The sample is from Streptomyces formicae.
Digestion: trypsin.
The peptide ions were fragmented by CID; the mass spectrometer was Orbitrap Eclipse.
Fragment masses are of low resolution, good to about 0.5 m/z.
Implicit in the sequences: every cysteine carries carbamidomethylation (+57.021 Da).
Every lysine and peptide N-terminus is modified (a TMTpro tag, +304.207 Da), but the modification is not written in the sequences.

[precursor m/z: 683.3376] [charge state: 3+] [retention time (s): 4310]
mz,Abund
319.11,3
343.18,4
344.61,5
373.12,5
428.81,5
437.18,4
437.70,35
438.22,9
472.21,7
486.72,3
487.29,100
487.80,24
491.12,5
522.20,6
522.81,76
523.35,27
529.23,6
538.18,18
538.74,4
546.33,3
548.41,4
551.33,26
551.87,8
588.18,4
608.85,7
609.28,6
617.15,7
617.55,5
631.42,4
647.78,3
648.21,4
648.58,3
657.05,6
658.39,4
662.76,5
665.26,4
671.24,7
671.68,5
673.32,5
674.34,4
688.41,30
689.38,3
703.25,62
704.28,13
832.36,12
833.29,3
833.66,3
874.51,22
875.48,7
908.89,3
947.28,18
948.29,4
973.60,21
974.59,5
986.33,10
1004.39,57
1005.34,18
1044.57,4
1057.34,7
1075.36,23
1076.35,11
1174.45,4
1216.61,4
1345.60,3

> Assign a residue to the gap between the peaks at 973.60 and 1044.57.
The two peaks differ by 70.97; this matches alanine (A), residue mass 71.04.

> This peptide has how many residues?
18 residues long.

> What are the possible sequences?
AAVAAWVAGDEPDGDSGR (confidence 0.99)

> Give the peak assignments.
319.11 [y3], 491.12 [y5], 703.25 [y7], 832.36 [y8], 947.28 [y9], 1004.39 [y10], 1075.36 [y11], 538.18 [y11++], 1174.45 [y12], 546.33 [b3], 688.41 [b5], 874.51 [b6], 437.70 [b6++], 973.60 [b7], 487.29 [b7++], 1044.57 [b8], 522.81 [b8++], 551.33 [b9++], 1216.61 [b10], 608.85 [b10++], 1345.60 [b11], 673.32 [b11++], 908.89 [b16++], 986.33 [y10-H2O], 689.38 [b5 isotope], 704.28 [y7 isotope], 833.29 [y8 isotope], 875.48 [b6 isotope], 948.29 [y9 isotope], 974.59 [b7 isotope], 1005.34 [y10 isotope], 1076.35 [y11 isotope]

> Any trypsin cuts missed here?
The peptide contains none.